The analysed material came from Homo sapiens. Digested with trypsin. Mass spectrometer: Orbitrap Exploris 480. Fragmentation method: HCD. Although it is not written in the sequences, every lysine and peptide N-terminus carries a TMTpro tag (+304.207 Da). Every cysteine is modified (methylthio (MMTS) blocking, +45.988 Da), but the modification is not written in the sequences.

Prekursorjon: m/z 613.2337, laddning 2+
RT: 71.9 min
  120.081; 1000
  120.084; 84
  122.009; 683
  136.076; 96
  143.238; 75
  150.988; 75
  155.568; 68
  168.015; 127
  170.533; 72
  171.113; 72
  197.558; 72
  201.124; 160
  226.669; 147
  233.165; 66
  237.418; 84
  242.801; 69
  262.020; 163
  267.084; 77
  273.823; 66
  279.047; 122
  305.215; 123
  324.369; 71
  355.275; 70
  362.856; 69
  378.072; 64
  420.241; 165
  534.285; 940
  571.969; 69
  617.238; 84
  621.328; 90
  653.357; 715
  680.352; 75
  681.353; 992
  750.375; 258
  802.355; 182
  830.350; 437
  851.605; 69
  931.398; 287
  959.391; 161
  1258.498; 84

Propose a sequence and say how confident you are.
DGGFCEVC
Assignment confidence: confident, 99%

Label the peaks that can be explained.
[(168.015, "y1 +C"), (267.084, "y2 +V"), (420.241, "b1 +D"), (534.285, "b3 +GG"), (681.353, "b4 +F"), (830.350, "b5 +C"), (959.391, "b6 +E"), (653.357, "a4"), (802.355, "a5"), (931.398, "a6"), (279.047, "internal-CE"), (120.081, "immonium F"), (305.215, "tag ion")]

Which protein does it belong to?
Prosaposin (PSAP, P07602), residues 405 to 412.

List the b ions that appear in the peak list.
b1, b3, b4, b5 and b6.

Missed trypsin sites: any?
No, none.